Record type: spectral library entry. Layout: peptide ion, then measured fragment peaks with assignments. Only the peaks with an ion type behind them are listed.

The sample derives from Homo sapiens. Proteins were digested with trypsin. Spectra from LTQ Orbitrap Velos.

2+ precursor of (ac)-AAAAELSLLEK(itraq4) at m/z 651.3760
102.055/1 [immonium E] 143.082/11 [AA internal] 157.097/7 [a(2)] 173.092/2 [AE-CO internal] 173.129/4 [LS-CO internal] 185.092/69 [b(2)] 201.087/13 [AE internal] 201.124/8 [LS internal] 214.119/4 [AAA internal] 215.139/3 [EL-CO internal]
225.124/1 [EL-H2O internal] 228.134/11 [a(3)] 243.134/3 [EL internal] 256.130/100 [b(3)] 272.124/8 [AAE internal] 291.216/58 [y(1)] 296.197/4 [LSL-H2O internal] 312.156/5 [ELS-H2O internal] 314.172/3 [AEL internal] 314.207/2 [LSL internal]
327.167/46 [b(4)] 330.166/2 [ELS internal] 343.162/4 [AAAE internal] 401.208/1 [AELS internal] 402.248/19 [y(2)-H2O] 420.259/29 [y(2)] 456.211/11 [b(5)] 533.343/27 [y(3)] 550.333/1 [y(9)-H2O++] 638.315/1 [b(7)-H2O]
646.427/10 [y(4)] 715.450/2 [y(5)-H2O] 733.460/15 [y(5)] 846.543/4 [y(6)]
P(correct): 99%